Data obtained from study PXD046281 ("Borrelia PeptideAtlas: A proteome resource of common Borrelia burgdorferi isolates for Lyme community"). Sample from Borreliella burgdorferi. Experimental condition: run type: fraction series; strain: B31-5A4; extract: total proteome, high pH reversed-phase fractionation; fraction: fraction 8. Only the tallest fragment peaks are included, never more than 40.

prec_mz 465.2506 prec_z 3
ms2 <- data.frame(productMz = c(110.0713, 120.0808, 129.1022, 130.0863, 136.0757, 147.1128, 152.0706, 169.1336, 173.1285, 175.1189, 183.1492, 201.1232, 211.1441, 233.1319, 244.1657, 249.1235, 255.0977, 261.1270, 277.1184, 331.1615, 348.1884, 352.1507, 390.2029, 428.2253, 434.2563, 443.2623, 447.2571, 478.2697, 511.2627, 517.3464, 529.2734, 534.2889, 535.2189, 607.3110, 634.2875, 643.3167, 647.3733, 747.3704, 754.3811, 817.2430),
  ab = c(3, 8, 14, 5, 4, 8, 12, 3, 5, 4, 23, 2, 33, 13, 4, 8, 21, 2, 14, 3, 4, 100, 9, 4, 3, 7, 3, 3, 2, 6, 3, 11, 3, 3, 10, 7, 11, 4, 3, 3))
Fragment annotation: 147.1128 y1 +K | 348.1884 y3 +NS | 447.2571 y4 +V | 534.2889 y5 +S | 647.3733 y6 +L | 535.2189 b5 | 634.2875 b6 +V | 747.3704 b7 +I | 129.1022 y1-H2O | 130.0863 y1-NH3 | 331.1615 y3-NH3
Proposed peptide: M[Oxidation]KSGDVILSVNSK 99%
PTMs: oxidation on M1
Chemical formula: C58H104N16O21S
Calculated monoisotopic mass: 1392.7283 Da
Precursor mass error: +1.2 ppm
Intensity explained: 20%
Bond coverage: 7 of 12
Order not shown by the fragments: M1-D5, N11-S12